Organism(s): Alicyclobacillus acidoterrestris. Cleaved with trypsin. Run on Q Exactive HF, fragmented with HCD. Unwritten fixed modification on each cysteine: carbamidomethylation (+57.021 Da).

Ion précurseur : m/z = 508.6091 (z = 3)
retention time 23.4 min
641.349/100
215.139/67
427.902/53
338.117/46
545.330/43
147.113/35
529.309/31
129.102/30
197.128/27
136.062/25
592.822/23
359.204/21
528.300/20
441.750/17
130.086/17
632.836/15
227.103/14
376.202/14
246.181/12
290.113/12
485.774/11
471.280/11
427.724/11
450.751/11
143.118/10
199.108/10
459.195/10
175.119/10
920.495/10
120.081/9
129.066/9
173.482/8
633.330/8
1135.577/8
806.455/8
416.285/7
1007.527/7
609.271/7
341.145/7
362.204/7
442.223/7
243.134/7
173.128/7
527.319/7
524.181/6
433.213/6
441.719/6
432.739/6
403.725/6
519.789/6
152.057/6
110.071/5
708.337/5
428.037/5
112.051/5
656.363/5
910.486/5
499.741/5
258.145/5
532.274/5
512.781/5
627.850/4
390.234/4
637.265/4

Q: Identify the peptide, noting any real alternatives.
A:
1) EIPENPRIVNSQK, 99%

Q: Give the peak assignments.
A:
- y1, 147.113
- y3, 362.204
- y8++, 471.280
- y9++, 528.300
- y10++, 592.822
- y11++, 641.349
- y11+++, 427.902
- b2, 243.134
- y1-H2O, 129.102
- y1-NH3, 130.086
- y2-NH3, 258.145
- y9-NH3++, 519.789
- y11-NH3++, 632.836
- a2, 215.139
- internal PEN, 341.145